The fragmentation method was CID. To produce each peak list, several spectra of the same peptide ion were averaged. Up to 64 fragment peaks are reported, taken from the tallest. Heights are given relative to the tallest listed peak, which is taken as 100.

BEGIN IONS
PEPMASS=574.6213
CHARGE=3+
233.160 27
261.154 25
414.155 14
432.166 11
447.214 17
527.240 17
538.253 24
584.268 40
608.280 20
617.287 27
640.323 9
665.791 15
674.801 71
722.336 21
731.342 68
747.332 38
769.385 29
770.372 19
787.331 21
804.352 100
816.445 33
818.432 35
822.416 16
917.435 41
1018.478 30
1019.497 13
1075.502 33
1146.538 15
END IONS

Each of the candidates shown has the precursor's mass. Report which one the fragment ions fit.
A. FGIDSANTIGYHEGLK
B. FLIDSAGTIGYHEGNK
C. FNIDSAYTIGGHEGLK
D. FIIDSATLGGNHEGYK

Answer: B (FLIDSAGTIGYHEGNK). A count of matched b and y ions gives 0 for A, 13 for B, 1 for C and 9 for D.

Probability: 99%
What each peak is:
  233.160 a2
  261.154 b2
  447.214 y4
  538.253 y10^2
  584.268 y5
  608.280 y12-H2O^2
  617.287 y12^2
  665.791 y13-H2O^2
  674.801 y13^2
  722.336 b14-H2O^2
  731.342 b14^2
  747.332 y6
  787.331 y7-NH3
  804.352 y7
  917.435 y8
  1018.478 y9
  1019.497 y9+i
  1075.502 y10
  1146.538 y11